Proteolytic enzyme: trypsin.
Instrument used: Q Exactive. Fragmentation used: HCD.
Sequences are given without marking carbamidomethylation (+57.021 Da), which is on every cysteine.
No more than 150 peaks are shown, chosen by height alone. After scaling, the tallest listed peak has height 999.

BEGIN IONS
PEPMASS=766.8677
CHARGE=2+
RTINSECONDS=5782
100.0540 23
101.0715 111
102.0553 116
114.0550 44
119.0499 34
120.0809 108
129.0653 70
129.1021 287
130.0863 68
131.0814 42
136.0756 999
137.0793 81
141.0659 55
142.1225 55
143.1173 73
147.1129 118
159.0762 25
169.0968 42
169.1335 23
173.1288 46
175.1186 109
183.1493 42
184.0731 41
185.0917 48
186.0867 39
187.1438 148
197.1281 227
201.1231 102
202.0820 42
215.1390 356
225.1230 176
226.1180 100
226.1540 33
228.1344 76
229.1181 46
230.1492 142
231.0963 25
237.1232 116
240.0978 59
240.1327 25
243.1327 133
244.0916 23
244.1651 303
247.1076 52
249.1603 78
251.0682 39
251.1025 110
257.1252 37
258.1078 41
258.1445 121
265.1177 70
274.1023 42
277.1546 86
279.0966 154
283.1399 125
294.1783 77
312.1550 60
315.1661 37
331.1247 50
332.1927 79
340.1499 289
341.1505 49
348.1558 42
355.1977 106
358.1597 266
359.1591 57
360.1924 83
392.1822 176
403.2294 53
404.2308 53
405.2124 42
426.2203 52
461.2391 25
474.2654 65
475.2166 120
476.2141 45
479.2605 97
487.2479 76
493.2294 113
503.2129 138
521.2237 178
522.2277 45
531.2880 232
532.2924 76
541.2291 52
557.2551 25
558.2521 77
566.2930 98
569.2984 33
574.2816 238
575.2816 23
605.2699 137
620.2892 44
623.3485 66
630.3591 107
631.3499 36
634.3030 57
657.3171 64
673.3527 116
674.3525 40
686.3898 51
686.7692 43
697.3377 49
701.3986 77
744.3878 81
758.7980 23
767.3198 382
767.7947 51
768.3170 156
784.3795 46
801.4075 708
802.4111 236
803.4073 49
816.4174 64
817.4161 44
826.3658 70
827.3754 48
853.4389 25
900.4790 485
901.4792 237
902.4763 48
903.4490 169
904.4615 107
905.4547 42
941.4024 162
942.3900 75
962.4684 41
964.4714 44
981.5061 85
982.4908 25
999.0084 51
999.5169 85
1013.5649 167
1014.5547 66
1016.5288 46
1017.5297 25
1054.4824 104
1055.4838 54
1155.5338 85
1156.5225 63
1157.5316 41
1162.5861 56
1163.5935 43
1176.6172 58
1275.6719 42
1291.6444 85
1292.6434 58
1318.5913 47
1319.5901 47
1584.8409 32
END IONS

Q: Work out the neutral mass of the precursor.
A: 1531.721 Da [(m/z − 1.00728) × 2].

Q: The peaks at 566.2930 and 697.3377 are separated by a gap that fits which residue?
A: gap=131.0447; residue=methionine (M); residue mass=131.0405

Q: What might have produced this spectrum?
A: LTYTLDEMSGQFK [99%]

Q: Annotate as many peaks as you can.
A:
101.0715  immonium Q
102.0553  immonium E
120.0809  immonium F
129.1021  y(1)-H2O
130.0863  y(1)-NH3
136.0756  immonium Y
137.0793  immonium Y+i
147.1129  y(1)
187.1438  a(2)
197.1281  b(2)-H2O
215.1390  b(2)
277.1546  y(2)-NH3
294.1783  y(2)
360.1924  b(3)-H2O
404.2308  y(3)-H2O
405.2124  y(3)-NH3
461.2391  b(4)-H2O
479.2605  y(4)
493.2294  internal YTLD
566.2930  y(5)
697.3377  y(6)
941.4024  y(8)
1054.4824  b(9)
1055.4838  b(9)+i
1155.5338  y(10)
1318.5913  y(11)
1319.5901  y(11)+i
Probable co-eluting peptide: ELDYLVGAVSNEPK (2+, m/z 767.39): b(2) 243.1327, y(2) 244.1651, b(3) 358.1597, y(4) 487.2479, b(4) 521.2237, y(5) 574.2816, b(5) 634.3030, y(6) 673.3527, y(7) 744.3878, y(8) 801.4075, y(9) 900.4790, y(10) 1013.5649, y(11) 1176.6172, y(12) 1291.6444